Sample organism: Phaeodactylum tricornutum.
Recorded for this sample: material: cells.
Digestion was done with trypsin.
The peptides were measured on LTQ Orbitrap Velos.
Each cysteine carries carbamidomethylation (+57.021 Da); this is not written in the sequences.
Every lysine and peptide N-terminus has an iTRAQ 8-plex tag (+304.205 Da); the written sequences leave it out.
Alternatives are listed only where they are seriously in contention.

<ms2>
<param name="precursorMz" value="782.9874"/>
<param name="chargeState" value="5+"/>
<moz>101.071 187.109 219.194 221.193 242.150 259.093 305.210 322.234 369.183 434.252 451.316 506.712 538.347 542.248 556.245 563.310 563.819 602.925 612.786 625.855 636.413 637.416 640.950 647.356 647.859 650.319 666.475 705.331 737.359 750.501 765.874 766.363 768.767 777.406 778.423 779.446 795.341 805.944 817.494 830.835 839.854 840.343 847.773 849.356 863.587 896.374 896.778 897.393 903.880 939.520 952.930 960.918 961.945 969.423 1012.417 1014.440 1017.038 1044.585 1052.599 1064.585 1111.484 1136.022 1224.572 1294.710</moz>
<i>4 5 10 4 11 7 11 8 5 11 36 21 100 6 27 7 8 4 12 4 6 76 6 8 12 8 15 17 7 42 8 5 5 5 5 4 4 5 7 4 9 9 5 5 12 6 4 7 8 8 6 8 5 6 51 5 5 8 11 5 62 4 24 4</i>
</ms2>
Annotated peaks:
451.316: y(1)
538.347: y(2)
637.416: y(3)
750.501: y(4)
863.587: y(5)
434.252: b(1)
650.319: b(3)
737.359: b(4)
897.393: b(5)
1012.417: b(6)
1111.484: b(7)
1224.572: b(8)
187.109: int. VS
242.150: int. LQ
101.071: imm(Q)
305.210: cleaved tag
Peptide: ESESCDVLQGFQLTHSM[Oxidation]GGGTGSGM[Oxidation]GTLLVSK
Match probability: 90%
Modifications: oxidation on M17 and oxidation on M25; Calculated mass: 3909.9008 Da; Precursor mass error: -0.1 ppm; Matched intensity: 57%; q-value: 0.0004; Precursor neutral mass: 3909.901 Da